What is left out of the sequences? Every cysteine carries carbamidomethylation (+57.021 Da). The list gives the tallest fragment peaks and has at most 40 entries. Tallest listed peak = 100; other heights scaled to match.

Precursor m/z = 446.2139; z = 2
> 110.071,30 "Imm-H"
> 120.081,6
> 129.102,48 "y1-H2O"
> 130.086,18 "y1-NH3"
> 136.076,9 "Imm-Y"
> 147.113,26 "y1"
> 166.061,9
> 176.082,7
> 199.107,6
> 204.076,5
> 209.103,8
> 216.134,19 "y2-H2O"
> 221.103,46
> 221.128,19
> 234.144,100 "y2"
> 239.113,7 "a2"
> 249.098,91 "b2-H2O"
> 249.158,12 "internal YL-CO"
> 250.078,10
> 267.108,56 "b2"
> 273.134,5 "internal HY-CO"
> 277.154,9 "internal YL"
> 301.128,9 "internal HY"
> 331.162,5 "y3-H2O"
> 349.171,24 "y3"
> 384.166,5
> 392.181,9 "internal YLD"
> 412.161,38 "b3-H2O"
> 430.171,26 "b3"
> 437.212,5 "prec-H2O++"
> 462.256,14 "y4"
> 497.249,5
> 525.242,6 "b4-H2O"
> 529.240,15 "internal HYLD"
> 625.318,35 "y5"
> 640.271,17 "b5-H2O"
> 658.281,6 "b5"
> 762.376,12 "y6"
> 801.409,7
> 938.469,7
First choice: EHYLDSK (almost certain, 99%)
Mods: none
Chemical formula: C39H58N10O14
Theoretical neutral mass: 890.4134 Da
Matched intensity: 82%
Cleavages seen: 6 of 6
Measured neutral mass: 890.413 Da
Residues whose order the peaks leave open: none

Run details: Proteins were digested with trypsin. Source instrument: Orbitrap Fusion Lumos.